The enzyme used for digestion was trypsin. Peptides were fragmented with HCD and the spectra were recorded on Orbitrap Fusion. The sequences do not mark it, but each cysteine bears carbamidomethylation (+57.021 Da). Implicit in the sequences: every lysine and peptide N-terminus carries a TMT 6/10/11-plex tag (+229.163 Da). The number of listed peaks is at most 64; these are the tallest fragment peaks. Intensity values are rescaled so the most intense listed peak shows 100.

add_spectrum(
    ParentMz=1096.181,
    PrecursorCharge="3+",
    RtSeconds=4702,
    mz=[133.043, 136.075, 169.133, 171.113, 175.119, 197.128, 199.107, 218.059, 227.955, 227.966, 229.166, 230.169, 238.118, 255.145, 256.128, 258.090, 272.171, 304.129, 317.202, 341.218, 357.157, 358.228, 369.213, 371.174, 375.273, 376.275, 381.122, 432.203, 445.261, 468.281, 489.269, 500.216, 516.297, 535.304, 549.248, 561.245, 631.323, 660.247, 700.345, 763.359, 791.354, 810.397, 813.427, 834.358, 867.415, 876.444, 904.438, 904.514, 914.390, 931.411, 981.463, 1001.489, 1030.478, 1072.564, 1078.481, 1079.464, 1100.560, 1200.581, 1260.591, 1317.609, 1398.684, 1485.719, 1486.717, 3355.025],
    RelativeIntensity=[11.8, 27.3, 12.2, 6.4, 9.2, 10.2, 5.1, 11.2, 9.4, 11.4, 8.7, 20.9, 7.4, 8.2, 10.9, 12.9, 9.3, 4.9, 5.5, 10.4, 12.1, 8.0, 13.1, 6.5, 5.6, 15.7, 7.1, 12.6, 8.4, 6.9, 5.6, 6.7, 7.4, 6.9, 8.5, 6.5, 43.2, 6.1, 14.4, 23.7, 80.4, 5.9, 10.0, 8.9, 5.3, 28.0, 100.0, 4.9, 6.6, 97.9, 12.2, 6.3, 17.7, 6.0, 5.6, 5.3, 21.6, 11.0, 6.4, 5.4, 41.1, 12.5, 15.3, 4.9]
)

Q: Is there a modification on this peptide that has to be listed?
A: No, there is none to report.

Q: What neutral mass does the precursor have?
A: Evaluating 3 × (m/z − 1.00728) gives 3285.521 Da.

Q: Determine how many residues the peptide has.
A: It contains 27 residues.

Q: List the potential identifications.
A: SQADCIPVCGYGTYSPTGLVPCLECPR (very strong)

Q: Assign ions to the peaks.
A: 133.043 -> immonium C(cam); 136.075 -> immonium Y; 169.133 -> int PV-CO; 171.113 -> int GL; 175.119 -> y1; 197.128 -> int PV; 199.107 -> int PT; 218.059 -> int CG; 230.169 -> tag ion; 238.118 -> int PTG-H2O; 255.145 -> y2-NH3; 256.128 -> int PTG; 258.090 -> int PC; 272.171 -> y2; 317.202 -> b1; 357.157 -> int PVC; 369.213 -> int PTGL; 371.174 -> int CIP; 381.122 -> int CGY; 432.203 -> y3; 445.261 -> b2; 468.281 -> int PTGLV; 500.216 -> int PCLE; 516.297 -> b3; 561.245 -> y4; 631.323 -> b4; 660.247 -> int PCLEC; 763.359 -> a5; 791.354 -> b5; 834.358 -> y6; 876.444 -> a6; 904.438 -> b6; 914.390 -> y7-NH3; 931.411 -> y7; 1001.489 -> b7; 1030.478 -> y8; 1072.564 -> a8; 1100.560 -> b8; 1200.581 -> y10; 1260.591 -> b9; 1317.609 -> b10; 1398.684 -> y12; 1485.719 -> y13; 1486.717 -> y13 M+1